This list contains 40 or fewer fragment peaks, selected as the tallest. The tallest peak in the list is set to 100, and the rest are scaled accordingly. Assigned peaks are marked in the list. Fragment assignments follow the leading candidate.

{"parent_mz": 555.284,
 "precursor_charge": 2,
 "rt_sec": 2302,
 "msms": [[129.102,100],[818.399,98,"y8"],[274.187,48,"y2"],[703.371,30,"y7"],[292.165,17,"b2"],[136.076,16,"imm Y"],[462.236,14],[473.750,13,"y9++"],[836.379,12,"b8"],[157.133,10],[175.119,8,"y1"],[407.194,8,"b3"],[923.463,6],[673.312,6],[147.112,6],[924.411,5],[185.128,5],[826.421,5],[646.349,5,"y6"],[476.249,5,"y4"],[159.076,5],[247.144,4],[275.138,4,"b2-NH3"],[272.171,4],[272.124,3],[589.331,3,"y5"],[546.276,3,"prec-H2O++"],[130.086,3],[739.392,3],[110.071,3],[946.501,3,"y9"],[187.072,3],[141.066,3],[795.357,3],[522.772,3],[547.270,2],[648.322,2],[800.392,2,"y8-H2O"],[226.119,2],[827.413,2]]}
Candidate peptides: {"YKDGGISDVR": 0.99}
Calculated mass: 1108.5513 Da | Cleavages seen: 8 of 9 | Neutral mass: 1108.553 Da | Order taken from the database: S7-D8

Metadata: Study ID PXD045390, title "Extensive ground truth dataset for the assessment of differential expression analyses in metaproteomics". Proteins were subjected to digestion with trypsin. Data were collected with HCD fragmentation on Orbitrap Exploris 480.